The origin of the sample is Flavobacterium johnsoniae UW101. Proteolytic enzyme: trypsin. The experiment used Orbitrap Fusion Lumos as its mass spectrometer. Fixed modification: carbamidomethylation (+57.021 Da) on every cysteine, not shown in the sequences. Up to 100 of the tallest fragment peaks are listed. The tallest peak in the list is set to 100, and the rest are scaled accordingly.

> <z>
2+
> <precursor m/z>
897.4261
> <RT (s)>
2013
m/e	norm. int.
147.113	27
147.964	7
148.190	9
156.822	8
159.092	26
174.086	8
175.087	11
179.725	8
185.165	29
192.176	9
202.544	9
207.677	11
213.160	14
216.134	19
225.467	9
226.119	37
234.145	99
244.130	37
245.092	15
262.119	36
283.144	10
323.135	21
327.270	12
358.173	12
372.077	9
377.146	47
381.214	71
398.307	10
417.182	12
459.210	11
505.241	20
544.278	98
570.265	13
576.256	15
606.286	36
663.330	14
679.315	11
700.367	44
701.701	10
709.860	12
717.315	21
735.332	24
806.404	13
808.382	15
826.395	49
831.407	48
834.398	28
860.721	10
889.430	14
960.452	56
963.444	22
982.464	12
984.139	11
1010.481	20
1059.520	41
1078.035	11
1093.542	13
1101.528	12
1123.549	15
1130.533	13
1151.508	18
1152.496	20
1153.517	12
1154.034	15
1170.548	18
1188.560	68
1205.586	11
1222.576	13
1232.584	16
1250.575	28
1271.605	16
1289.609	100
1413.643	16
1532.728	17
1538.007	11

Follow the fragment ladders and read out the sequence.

Neutral mass 1792.838 Da (precursor m/z 897.4261, 2+).

y series | from C-terminus | start H2O + H+ (19.018):
y1 147.113: +128.095 = K
y2 234.145: +87.032 = S
y3 381.214: +147.069 = F
y4 544.278: +163.064 = Y
y ion 700.367: +156.089 = a gap that could be R, or G + V
y ion 831.407: +131.040 = M
y ion 960.452: +129.045 = E
y ion 1059.520: +99.068 = V
y ion 1188.560: +129.040 = E
y ion 1289.609: +101.049 = T
y ion 1532.728: +243.119 = a gap that could be D + K, or G + W, or R + S
Step from the final y ion to the whole peptide (MH+): 261.12 = a gap that could be F + N

b series, N-terminal residue first, counted from a proton (1.007):
b2 262.119: +261.112 = a gap that could be F + N
b3 377.146: +115.027 = D
b4 505.241: +128.095 = K
b5 606.286: +101.045 = T
b6 735.332: +129.046 = E
b7 834.398: +99.066 = V
b8 963.444: +129.046 = E
b10 1151.508: +188.064 = a gap that could be G + M, or S + T
b11 1250.575: +99.067 = V
b12 1413.643: +163.068 = Y
Subtract the last b ion from the whole peptide (MH+, less water): 362.19 = a gap, not read here

b 1151.508 plus y 700.367 differs from the neutral mass plus two protons by 57.02 = G

These singly charged ions give only part of the sequence: <gap 261.112>DKTEVEMGVYFSK.

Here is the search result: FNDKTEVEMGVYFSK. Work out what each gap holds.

FN weighs 261.111, for the gap of 261.112.
Whole peptide: calculated 1792.834 Da, measured 1792.838.

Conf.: 99%
Ion assignments: 147.11 = y1, 216.13 = y2-H2O, 234.15 = y2, 244.13 = DK internal, 245.09 = b2-NH3, 262.12 = b2, 358.17 = NDK internal, 377.15 = b3, 381.21 = y3, 417.18 = VEMG internal, 459.21 = TEVE internal, 505.24 = b4, 544.28 = y4, 576.26 = b10++, 606.29 = b5, 700.37 = y6, 717.32 = b6-H2O, 735.33 = b6, 806.40 = a7, 831.41 = y7, 834.40 = b7, 960.45 = y8, 963.44 = b8, 1059.52 = y9, 1151.51 = b10, 1170.55 = y10-H2O, 1188.56 = y10, 1222.58 = a11, 1250.58 = b11, 1271.61 = y11-H2O, 1289.61 = y11, 1413.64 = b12, 1532.73 = y13